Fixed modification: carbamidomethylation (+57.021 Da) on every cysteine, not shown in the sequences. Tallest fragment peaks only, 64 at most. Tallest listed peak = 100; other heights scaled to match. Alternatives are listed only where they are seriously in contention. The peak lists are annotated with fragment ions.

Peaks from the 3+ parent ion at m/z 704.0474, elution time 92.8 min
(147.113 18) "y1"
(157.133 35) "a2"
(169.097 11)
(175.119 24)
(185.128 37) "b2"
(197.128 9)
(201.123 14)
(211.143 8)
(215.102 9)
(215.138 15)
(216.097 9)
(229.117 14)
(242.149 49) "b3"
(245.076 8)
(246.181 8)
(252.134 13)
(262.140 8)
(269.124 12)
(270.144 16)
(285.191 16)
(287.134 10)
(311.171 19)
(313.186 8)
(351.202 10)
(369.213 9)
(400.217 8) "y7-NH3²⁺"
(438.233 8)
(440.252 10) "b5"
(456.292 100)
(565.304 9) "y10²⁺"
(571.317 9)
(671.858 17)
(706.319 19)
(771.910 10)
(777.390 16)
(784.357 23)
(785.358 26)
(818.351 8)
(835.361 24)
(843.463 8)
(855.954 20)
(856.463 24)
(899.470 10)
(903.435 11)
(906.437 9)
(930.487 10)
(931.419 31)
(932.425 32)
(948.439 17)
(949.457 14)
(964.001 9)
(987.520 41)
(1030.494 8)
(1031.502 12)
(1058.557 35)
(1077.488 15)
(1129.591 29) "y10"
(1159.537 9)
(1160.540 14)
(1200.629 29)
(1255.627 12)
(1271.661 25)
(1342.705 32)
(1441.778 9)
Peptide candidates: {"IAGTPGTGGRLSPENNQVLTK": "90%"}
Mods: none
Theoretical neutral mass: 2109.1178 Da
Intensity explained: 17%
Bonds covered: 5 of 20
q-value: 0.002
Precursor neutral mass: 2109.120 Da
Stretches of unproven order: I1-A2, T4-P5, G6-L11, S12-T20

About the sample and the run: Organism: Mus musculus. The sample: material: whole brain lysate immunoprecipitate; treatment: control IgG IP; extract: gel plug in-gel tryptic digest. Peptides were generated by digestion with trypsin. The instrument in this experiment was Q Exactive Plus.